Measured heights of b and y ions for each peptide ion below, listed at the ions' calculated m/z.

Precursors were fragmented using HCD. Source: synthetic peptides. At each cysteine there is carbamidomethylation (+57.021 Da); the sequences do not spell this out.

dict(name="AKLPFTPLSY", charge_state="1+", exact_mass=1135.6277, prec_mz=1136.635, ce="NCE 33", m_z=[182.081, 200.139, 269.113, 313.223, 382.197, 410.276, 479.250, 557.345, 580.298, 658.392, 755.445, 824.419, 868.529, 937.503, 955.561, 1065.598], h=[2, 13, 14, 15, 5, 6, 100, 6, 29, 37, 3, 40, 6, 13, 5, 1], label=["y1", "b2", "y2", "b3", "y3", "b4", "y4", "b5", "y5", "b6", "b7", "y7", "b8", "y8", "b9", "y9"])

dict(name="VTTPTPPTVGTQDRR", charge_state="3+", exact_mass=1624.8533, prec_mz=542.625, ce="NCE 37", m_z=[166.114, 175.119, 201.123, 331.220, 366.691, 416.225, 466.749, 515.275, 563.802, 614.326, 662.852, 713.376, 732.375, 763.900, 1029.544, 1126.596], h=[8, 14, 8, 22, 1, 2, 5, 51, 100, 20, 28, 12, 2, 5, 3, 2], label=["y2++", "y1", "b2", "y2", "y6++", "y7++", "y8++", "y9++", "y10++", "y11++", "y12++", "y13++", "y6", "y14++", "y9", "y10"])

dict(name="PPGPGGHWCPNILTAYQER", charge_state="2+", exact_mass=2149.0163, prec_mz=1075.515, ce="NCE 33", m_z=[175.119, 463.230, 595.283, 600.289, 635.793, 666.321, 767.368, 844.404, 880.452, 946.399, 949.952, 978.463, 1026.989, 1204.632, 1364.663, 1550.742], h=[19, 4, 11, 15, 4, 7, 11, 4, 11, 11, 22, 100, 78, 56, 30, 19], label=["y1", "b6", "y4", "b7", "b12++", "y5", "y6", "y13++", "y7", "b9", "y16++", "y17++", "y18++", "y10", "y11", "y12"])

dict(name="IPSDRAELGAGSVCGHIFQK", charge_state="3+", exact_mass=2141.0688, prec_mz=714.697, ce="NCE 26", m_z=[147.113, 211.144, 275.171, 298.176, 422.240, 441.738, 445.221, 494.755, 505.767, 534.278, 535.324, 538.271, 566.782, 577.794, 602.301, 627.328, 630.811, 672.383, 687.353, 729.404, 804.383, 860.925, 882.468, 889.435, 934.460, 939.489, 966.473, 988.503, 998.489, 1010.527, 1015.000, 1067.548, 1075.535, 1132.557, 1154.580], h=[31, 29, 10, 6, 49, 6, 18, 16, 8, 22, 8, 22, 29, 27, 29, 6, 8, 8, 10, 43, 55, 45, 8, 100, 39, 6, 65, 33, 49, 10, 80, 16, 8, 25, 10], label=["y1", "b2", "y2", "b3", "y3", "b8++", "y7++", "y8++", "b10++", "b11++", "y4", "y9++", "y10++", "b12++", "y11++", "b13++", "y12++", "y5", "y13++", "y6", "b16++", "b17++", "b8", "y7", "b18++", "b9", "y18++", "y8", "b19++", "b10", "y19++", "b11", "y9", "y10", "b12"])

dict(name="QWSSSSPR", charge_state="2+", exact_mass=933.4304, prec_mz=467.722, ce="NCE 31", m_z=[175.119, 272.172, 315.145, 359.204, 446.236, 533.268, 620.300, 806.379], h=[6, 10, 4, 11, 28, 34, 100, 7], label=["y1", "y2", "b2", "y3", "y4", "y5", "y6", "y7"])

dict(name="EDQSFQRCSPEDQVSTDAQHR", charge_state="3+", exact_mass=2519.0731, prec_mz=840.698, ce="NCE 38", m_z=[175.119, 245.077, 312.178, 313.654, 364.178, 373.135, 407.694, 440.236, 460.167, 511.274, 626.300, 691.818, 727.348, 740.294, 814.380, 891.396, 893.400, 913.449, 957.430, 1030.964, 1041.507, 1051.426, 1074.480, 1138.458, 1156.534, 1235.511, 1285.577, 1364.554, 1382.630, 1479.580], h=[26, 2, 11, 2, 2, 6, 5, 7, 2, 53, 17, 2, 22, 1, 100, 6, 5, 32, 4, 5, 12, 2, 9, 19, 8, 6, 1, 2, 4, 7], label=["y1", "b2", "y2", "y5++", "y6++", "b3", "y7++", "y3", "b4", "y4", "y5", "y12++", "y6", "b12++", "y7", "b7", "y15++", "y8", "y16++", "y17++", "y9", "b8", "y18++", "b9", "y10", "b10", "y11", "b11", "y12", "b12"])

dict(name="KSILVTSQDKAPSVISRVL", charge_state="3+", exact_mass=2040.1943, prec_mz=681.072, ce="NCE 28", m_z=[132.102, 216.134, 329.218, 387.271, 435.774, 442.302, 471.293, 474.303, 535.340, 541.371, 550.819, 586.338, 587.388, 592.854, 634.864, 642.419, 678.380, 686.456, 700.399, 727.914, 729.451, 750.923, 773.488, 784.456, 800.457, 856.999, 857.509, 870.541, 913.541, 941.578, 957.057, 972.536, 1069.673, 1100.631, 1171.668, 1184.700], h=[1, 7, 6, 2, 45, 9, 6, 9, 6, 20, 2, 42, 16, 2, 3, 6, 2, 11, 8, 3, 3, 26, 15, 1, 24, 24, 24, 100, 18, 24, 35, 12, 3, 6, 9, 2], label=["y1", "b2", "b3", "y3", "y8++", "b4", "y9++", "y4", "y10++", "b5", "b10++", "b11++", "y5", "y11++", "b12++", "b6", "b13++", "y6", "y13++", "b14++", "b7", "y14++", "y7", "b15++", "y15++", "y16++", "b8", "y8", "y17++", "y9", "y18++", "b9", "y10", "b10", "b11", "y11"])